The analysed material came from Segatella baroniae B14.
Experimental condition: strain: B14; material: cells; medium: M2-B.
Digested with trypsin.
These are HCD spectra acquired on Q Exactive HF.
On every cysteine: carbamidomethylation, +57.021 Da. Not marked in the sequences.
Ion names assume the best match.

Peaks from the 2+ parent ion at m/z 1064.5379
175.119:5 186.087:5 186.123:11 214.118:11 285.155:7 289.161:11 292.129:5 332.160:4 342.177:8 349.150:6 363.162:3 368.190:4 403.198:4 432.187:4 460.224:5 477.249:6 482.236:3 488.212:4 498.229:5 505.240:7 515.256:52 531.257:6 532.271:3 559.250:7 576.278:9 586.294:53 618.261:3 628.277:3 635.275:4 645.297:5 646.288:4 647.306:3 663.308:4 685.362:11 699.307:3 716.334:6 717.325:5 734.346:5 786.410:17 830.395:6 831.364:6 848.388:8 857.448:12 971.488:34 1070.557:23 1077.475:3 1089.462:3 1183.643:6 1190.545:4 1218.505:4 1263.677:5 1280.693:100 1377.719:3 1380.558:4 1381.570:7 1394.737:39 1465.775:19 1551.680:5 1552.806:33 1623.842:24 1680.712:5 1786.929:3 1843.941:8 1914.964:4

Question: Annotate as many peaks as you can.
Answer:
175.119 y1
186.087 int. AN
186.123 a2
214.118 b2
285.155 b3
289.161 y2
292.129 int. AGY
342.177 b4
488.212 b5-17
498.229 y4-17
505.240 b5
515.256 y4
559.250 b6-17
576.278 b6
586.294 y5
645.297 b7-18
646.288 b7-17
663.308 b7
685.362 y6
716.334 b8-18
717.325 b8-17
734.346 b8
786.410 y7
831.364 b9-17
848.388 b9
857.448 y8
971.488 y9
1070.557 y10
1183.643 y11
1263.677 y12-17
1280.693 y12
1377.719 y13-17
1394.737 y13
1465.775 y14
1552.806 y15
1623.842 y16
1843.941 y18
1914.964 y19

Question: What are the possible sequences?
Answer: NVAGYASANPIVNATVAPENR [0.99]

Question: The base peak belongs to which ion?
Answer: m/z 1280.693 represents y12, namely the last 12 residues (PIVNATVAPENR), charge 1+.

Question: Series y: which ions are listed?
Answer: y1, y2, y4, y5, y6, y7, y8, y9, y10, y11, y12, y13, y14, y15, y16, y18 and y19.